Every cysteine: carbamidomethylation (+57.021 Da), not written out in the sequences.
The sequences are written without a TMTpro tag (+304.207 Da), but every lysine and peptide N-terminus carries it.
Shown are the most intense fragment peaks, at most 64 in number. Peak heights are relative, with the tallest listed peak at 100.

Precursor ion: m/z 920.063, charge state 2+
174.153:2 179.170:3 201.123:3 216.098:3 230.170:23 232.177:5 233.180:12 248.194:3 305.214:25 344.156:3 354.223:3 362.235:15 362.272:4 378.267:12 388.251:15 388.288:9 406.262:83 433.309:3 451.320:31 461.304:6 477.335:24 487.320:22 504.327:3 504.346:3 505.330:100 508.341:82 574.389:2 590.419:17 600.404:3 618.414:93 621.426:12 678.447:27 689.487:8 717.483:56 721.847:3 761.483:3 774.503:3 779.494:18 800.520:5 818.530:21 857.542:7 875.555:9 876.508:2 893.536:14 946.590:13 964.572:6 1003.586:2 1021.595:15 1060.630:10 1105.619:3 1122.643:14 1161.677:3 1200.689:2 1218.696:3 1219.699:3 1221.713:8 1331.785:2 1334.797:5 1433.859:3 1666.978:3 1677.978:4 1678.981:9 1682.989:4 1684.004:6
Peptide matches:
- TVIVTGANTGIGK 0.99
Modified residues: only the fixed ones
Chemical formula: C69[13C]14H145N17[15N]4O24
Bonds covered: 12 of 12
Peak labels:
ion	m/z
y1	451.320
y2	508.341
y3	621.426
y4	678.447
y5	779.494
y6	893.536
y7	964.572
y8	1021.595
y9	1122.643
y10	1221.713
y11	1334.797
y12	1433.859
b1	406.262
b2	505.330
b3	618.414
b4	717.483
b5	818.530
b6	875.555
b7	946.590
b8	1060.630
b9	1161.677
b10	1218.696
b11	1331.785
y1-H2O	433.309
y5-H2O	761.483
y6-NH3	876.508
y8-H2O	1003.586
y9-NH3	1105.619
b2-H2O	487.320
b3-H2O	600.404
b5-H2O	800.520
b6-H2O	857.542
b10-H2O	1200.689
a1	378.267
a2	477.335
a3	590.419
a4	689.487
internal VT	201.123
internal NT	216.098
internal TGAN	344.156
cleaved tag	305.214
b10 M+1	1219.699

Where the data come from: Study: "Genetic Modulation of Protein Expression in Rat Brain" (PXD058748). Sample organism: Rattus norvegicus. Recorded for this sample: material: whole brain. The digesting enzyme was trypsin. Mass spectrometer Orbitrap Fusion, fragmentation HCD.